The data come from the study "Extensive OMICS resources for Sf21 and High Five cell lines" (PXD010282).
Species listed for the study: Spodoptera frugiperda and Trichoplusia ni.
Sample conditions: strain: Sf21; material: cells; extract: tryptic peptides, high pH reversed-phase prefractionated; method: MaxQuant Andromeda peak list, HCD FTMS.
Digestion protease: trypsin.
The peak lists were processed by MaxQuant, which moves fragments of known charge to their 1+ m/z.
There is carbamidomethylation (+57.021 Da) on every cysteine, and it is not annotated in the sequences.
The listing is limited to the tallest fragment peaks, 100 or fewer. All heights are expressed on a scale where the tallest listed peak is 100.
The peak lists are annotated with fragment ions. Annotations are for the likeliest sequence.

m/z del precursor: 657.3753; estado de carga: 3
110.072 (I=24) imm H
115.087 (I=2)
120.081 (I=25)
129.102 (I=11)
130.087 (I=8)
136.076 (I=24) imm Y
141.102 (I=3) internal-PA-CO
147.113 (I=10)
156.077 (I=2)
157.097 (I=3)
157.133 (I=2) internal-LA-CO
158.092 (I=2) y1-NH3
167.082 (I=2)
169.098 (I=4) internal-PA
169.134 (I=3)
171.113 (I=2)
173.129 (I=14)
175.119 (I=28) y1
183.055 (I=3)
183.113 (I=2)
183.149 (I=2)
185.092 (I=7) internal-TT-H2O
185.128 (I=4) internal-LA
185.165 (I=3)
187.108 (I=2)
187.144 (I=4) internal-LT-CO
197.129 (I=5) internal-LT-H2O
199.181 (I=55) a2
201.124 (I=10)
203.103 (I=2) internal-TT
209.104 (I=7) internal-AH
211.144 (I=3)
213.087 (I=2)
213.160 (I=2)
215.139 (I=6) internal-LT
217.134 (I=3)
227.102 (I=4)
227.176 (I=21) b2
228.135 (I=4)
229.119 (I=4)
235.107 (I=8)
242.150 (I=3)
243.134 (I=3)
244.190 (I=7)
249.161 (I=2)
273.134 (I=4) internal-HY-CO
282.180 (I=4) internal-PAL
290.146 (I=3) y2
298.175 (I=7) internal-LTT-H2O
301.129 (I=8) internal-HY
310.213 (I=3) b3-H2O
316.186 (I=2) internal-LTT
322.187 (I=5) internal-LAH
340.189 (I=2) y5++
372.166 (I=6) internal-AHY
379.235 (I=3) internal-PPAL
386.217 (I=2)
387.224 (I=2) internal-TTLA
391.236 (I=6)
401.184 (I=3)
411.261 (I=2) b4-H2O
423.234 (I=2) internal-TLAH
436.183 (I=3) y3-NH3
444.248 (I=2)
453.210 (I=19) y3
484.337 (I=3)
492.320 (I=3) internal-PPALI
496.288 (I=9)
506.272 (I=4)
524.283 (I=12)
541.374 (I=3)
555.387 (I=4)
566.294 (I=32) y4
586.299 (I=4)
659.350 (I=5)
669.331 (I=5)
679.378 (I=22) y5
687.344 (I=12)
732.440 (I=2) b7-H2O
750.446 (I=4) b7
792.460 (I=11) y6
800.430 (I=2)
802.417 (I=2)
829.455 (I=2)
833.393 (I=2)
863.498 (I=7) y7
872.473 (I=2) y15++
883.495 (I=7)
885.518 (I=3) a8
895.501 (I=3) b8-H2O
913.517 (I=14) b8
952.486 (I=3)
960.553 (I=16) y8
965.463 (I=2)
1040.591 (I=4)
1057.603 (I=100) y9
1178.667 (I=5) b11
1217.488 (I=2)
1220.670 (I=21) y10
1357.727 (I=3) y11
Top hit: LLTTLAHYPPALIIYDR, weak or LLTTLAHYPPALLIYDR, weak
I/L variants: identical fragment masses.